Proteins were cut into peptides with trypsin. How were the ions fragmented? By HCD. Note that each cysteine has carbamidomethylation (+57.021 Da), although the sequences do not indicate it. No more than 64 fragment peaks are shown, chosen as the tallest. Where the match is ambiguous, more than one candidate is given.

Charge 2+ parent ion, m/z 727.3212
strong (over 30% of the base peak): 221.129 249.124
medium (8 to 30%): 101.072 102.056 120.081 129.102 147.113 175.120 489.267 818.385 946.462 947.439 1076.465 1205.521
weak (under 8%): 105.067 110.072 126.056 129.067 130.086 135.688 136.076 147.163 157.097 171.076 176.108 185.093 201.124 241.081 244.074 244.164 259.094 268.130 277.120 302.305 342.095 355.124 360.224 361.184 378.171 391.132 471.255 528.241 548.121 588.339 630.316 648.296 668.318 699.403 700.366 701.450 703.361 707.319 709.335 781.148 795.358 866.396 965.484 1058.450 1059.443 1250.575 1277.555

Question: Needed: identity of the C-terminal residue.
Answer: Lysine, symbol K.

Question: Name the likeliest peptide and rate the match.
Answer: TFEEEDDVENVK (almost certain)

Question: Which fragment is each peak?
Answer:
102.056  immonium E
120.081  immonium F
129.102  y1-H2O
130.086  y1-NH3
147.113  y1
221.129  a2
241.081  internal-EE-H2O
249.124  b2
259.094  internal-EE
277.120  internal-FE
360.224  y3
378.171  b3
471.255  y4-H2O
489.267  y4
588.339  y5
703.361  y6
818.385  y7
947.439  y8
1058.450  y9-H2O
1059.443  y9-NH3
1076.465  y9
1205.521  y10

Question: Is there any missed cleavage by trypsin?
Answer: No missed sites.

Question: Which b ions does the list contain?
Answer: b2 and b3.

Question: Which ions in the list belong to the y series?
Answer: y1, y3, y4, y5, y6, y7, y8, y9 and y10.

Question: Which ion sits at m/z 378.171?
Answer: Peak at m/z 378.171, assigned b3: the first 3 residues (TFE), charge 1+.